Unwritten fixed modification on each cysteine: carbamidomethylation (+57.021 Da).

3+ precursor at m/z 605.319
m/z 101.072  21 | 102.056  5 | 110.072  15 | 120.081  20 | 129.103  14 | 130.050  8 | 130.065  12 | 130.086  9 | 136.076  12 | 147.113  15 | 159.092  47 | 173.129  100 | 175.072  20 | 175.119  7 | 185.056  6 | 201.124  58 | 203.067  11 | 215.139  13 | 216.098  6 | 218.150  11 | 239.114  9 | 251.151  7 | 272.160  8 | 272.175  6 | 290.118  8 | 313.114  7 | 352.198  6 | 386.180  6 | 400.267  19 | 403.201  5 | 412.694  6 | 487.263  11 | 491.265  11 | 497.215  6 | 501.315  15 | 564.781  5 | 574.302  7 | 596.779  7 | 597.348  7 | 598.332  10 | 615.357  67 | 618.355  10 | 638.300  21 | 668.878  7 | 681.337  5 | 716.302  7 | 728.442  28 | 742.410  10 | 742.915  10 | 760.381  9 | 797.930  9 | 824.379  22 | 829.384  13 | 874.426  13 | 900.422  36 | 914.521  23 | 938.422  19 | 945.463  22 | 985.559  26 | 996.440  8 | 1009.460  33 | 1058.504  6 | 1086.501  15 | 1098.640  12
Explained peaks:
m/z 147.113: y1
m/z 400.267: y3
m/z 501.315: y4
m/z 615.357: y5
m/z 728.442: y6
m/z 914.521: y7
m/z 985.559: y8
m/z 1098.640: y9
m/z 618.355: y10^2
m/z 668.878: y11^2
m/z 742.410: y12^2
m/z 203.067: b2
m/z 716.302: b6
m/z 829.384: b7
m/z 900.422: b8
m/z 1086.501: b9
m/z 129.103: y1-H2O
m/z 130.086: y1-NH3
m/z 597.348: y5-H2O
m/z 598.332: y5-NH3
m/z 797.930: y13-NH3^2
m/z 185.056: b2-H2O
m/z 313.114: b3-H2O
m/z 175.072: a2
m/z 1058.504: a9
m/z 216.098: internal SQ
m/z 239.114: internal TH
m/z 251.151: internal HL
m/z 352.198: internal THL
m/z 386.180: internal FTH
m/z 101.072: imm Q
m/z 110.072: imm H
m/z 120.081: imm F
m/z 159.092: imm W
m/z 742.915: y12^2 M+1
Possible identities:
- DSQFTHLAWINTPRK | 99%
Chemical formula: C82H124N24O23
Bonds covered: 12 of 14
Taxon: Homo sapiens
Neutral mass: 1812.935 Da
Order not fixed by the main ion series: D1-S2, P13-R14

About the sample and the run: This sample is of Homo sapiens origin. Experimental condition: material: stimulated saliva; extract: LysC and trypsin digest; method: nano-LC C18 reversed phase, Q Exactive HF, top12 DDA HCD. MS/MS fragmentation: HCD.